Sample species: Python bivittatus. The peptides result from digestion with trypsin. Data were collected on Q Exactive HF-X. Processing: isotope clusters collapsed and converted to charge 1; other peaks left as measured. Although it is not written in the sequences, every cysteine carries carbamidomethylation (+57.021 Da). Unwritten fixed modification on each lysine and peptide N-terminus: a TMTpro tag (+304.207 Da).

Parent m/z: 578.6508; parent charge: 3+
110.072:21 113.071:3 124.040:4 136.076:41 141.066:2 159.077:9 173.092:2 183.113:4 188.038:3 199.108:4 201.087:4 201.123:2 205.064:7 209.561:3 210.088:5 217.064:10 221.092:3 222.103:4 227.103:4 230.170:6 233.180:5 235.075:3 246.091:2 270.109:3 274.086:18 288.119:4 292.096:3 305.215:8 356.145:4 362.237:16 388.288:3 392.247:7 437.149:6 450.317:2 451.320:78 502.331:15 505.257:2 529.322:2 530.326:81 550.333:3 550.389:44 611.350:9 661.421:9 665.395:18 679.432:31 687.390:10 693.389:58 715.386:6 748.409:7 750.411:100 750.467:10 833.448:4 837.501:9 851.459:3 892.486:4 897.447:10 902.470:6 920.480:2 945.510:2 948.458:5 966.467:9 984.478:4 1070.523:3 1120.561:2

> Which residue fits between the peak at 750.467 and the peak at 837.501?
A gap of 87.034 fits serine (S), residue mass 87.032.

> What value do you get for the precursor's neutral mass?
Applying (m/z − 1.00728) × 3 yields 1732.931 Da.

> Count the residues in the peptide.
Peptide length = 11 residues.

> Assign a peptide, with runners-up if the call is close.
GPAYGM(+15.99)SAEVK (confidence 99%)

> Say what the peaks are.
Y immonium = 136.08, SA-H2O internal = 141.07, SA internal = 159.08, AE-CO internal = 173.09, AE internal = 201.09, GM(+15.99) internal = 205.06, M(+15.99)S-H2O internal = 217.06, YG internal = 221.09, M(+15.99)S internal = 235.08, SAE-H2O internal = 270.11, GM(+15.99)S-H2O internal = 274.09, SAE internal = 288.12, GM(+15.99)S internal = 292.10, intact tag = 305.22, b(1) = 362.24, y(1) = 451.32, a(3) = 502.33, b(3) = 530.33, y(2) = 550.39, y(3)-H2O = 661.42, a(4) = 665.40, y(3) = 679.43, b(4) = 693.39, b(5) = 750.41, y(4) = 750.47, b(6)-CH4SO = 833.45, y(5) = 837.50, b(6) = 897.45, b(7)-CH4SO = 920.48, b(7)-H2O = 966.47, b(7) = 984.48, b(9)-CH4SO = 1120.56

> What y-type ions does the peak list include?
y1, y2, y3, y4 and y5.

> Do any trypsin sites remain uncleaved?
The peptide contains none.

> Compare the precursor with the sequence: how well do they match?
From the calculated m/z, 578.6511, an error of -0.5 ppm follows.